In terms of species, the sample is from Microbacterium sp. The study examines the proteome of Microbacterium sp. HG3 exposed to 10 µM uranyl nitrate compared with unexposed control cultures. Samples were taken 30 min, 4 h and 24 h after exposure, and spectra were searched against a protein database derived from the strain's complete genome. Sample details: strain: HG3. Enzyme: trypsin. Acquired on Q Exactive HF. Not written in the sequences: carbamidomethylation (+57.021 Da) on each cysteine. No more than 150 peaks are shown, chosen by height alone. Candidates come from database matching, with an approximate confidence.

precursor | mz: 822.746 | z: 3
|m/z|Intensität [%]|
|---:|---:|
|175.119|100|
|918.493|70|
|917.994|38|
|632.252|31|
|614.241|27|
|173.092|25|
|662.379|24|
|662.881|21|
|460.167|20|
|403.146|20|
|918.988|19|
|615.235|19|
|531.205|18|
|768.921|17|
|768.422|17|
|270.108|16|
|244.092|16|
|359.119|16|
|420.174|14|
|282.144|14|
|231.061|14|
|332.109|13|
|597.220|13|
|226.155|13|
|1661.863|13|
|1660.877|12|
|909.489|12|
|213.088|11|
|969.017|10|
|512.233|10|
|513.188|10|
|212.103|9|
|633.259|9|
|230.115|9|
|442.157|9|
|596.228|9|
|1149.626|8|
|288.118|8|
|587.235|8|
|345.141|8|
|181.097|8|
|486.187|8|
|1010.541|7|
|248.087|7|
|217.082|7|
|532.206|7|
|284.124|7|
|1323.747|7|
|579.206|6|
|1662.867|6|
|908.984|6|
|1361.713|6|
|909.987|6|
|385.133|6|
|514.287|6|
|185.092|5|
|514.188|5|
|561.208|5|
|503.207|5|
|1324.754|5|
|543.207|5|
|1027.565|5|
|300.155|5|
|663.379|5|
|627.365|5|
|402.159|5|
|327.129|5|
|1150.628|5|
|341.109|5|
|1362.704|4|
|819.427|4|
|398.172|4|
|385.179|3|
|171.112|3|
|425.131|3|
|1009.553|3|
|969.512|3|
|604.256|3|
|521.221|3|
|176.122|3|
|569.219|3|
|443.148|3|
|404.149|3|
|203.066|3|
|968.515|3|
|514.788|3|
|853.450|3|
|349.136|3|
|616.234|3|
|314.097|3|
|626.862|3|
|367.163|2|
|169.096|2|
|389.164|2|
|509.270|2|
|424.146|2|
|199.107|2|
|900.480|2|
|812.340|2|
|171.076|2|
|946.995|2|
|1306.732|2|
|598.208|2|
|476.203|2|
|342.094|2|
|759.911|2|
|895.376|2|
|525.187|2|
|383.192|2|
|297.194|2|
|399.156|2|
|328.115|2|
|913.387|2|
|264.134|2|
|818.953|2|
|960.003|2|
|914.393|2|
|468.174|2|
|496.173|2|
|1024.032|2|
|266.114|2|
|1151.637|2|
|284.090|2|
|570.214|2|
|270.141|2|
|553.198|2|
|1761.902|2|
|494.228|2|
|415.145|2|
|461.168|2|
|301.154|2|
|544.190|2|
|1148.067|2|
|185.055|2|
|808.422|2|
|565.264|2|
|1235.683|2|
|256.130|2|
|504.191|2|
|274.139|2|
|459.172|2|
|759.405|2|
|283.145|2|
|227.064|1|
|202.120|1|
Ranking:
#1 ATDDQTPTTPDAPKPALGGSRVDR (highly likely)
Molecular formula: C102H168N32O39
Measured neutral mass: 2465.216 Da
Order not shown by the fragments: A1-T2, P7-T8, P10-D11, P13-K14, P15-D23
Annotation:
internal AP 169.096
internal LG 171.112
b_2+ 173.092
y_1+ 175.119
y_1+ M+1 176.122
internal TP-H2O 181.097
internal PD-CO 185.092
internal TP 199.107
internal QT-CO 202.120
internal DD-CO 203.066
internal QT-H2O 212.103
internal PD 213.088
internal TD 217.082
internal PK 226.155
internal QT 230.115
internal DD 231.061
internal DQ 244.092
b_3-H2O+ 270.108
internal TPT-H2O 282.144
internal TPT-H2O M+1 283.145
internal PDA 284.124
b_3+ 288.118
internal APK 297.194
internal TPT 300.155
internal TDD-H2O 314.097
internal DQT-H2O 327.129
internal TDD 332.109
internal DQT 345.141
internal DDQ 359.119
b_4-H2O+ 385.133
b_4+ 403.146
b_4+ M+1 404.149
internal TDDQ 460.167
internal TDDQ M+1 461.168
a_5+ 503.207
internal PDAPK 509.270
internal PTTPD 512.233
b_5-H2O+ 513.188
b_5-H2O+ M+1 514.188
y_10++ 514.287
y_10++ M+1 514.788
b_5+ 531.205
b_5+ M+1 532.206
a_6+ 604.256
b_6-H2O+ 614.241
y_12++ 626.862
b_6+ 632.252
b_6+ M+1 633.259
y_13++ 662.379
y_13++ M+1 662.881
y_13++ M+2 663.379
y_15-H2O++ 759.405
y_15-NH3++ 759.911
y_15++ 768.422
y_15++ M+1 768.921
b_8-H2O+ 812.340
y_16++ 818.953
y_18-H2O++ 908.984
y_18-NH3++ 909.489
y_18-NH3++ M+1 909.987
b_9-H2O+ 913.387
b_9-H2O+ M+1 914.393
y_18++ 917.994
y_18++ M+1 918.493
y_18++ M+2 918.988
y_19-NH3++ 960.003
y_19++ 968.515
y_10-H2O+ 1009.553
y_10-NH3+ 1010.541
y_20-NH3++ 1024.032
y_10+ 1027.565
y_12-NH3+ 1235.683
y_13-NH3+ 1306.732
y_13+ 1323.747
y_13+ M+1 1324.754